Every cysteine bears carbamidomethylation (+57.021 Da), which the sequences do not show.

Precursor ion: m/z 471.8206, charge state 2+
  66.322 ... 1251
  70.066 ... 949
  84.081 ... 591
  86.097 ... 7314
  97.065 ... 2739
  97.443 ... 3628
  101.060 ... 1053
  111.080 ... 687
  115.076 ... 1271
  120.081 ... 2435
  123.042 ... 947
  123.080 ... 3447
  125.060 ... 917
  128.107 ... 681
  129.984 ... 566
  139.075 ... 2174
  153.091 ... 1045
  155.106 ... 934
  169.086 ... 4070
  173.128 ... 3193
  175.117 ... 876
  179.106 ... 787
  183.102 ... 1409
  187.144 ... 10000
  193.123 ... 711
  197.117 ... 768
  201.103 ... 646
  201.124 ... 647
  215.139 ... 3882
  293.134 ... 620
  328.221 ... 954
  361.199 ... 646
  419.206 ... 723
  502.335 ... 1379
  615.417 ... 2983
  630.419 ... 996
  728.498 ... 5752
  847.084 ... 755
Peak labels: y1 (175.12) | y4 (502.34) | y5 (615.42) | y6 (728.50) | b2 (215.14) | b3 (328.22) | a2 (187.14) | immonium L/I (86.10)
Peptide: TLLLTILR - probable, 95%
PTMs: none | Chemical formula: C44H83N11O11 | Calculated monoisotopic mass: 941.6274 Da | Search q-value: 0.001 | Precursor neutral mass: 941.627 Da

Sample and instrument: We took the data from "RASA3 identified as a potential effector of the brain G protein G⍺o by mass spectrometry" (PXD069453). This one is from Mus musculus. The sample: material: whole brain lysate immunoprecipitate; treatment: anti-Gαo IP, GTPγS; dose: 100 µM nucleotide; extract: gel plug in-gel tryptic digest. Peptides were produced with trypsin as the protease. Fragmentation by HCD; spectra measured on Q Exactive Plus.